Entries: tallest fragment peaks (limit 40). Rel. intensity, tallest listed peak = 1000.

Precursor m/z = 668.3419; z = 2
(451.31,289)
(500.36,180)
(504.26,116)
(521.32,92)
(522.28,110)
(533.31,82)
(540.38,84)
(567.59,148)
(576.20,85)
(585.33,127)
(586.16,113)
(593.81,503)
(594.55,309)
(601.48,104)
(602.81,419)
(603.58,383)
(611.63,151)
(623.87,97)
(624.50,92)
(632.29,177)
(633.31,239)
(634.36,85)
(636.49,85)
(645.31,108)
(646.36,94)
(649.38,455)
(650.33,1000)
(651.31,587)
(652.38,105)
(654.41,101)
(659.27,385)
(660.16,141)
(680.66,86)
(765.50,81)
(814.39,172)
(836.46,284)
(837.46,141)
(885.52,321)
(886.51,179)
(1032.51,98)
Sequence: SLGLETAGGVM[Oxidation]TAL (prob. 0.90)
PTMs: oxidation on M11; Molecular formula: C56H98N14O21S; Backbone bonds with an ion: 4 of 13; Measured neutral mass: 1334.669 Da
Peak assignments: 451.31 is y4, 500.36 is b5, 601.48 is b6, 654.41 is b7-H2O, 659.27 is precursor-H2O²⁺, 836.46 is y9, 837.46 is y9 13C, 885.52 is b10, 886.51 is b10 13C, 1032.51 is b11

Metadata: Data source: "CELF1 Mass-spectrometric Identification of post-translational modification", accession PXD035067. In terms of species, the sample is from Homo sapiens. Conditions of this sample: strain: MCF-10A; material: cells, GFP-CELF1 immunoprecipitate gel band; genotype: overexpression of GFP-tagged wild-type CELF1; extract: chymotrypsin digest. Proteins were cut into peptides with chymotrypsin. Note that the data were acquired on Orbitrap Fusion Lumos with CID fragmentation. The fragment scans are low resolution (about ±0.5 m/z).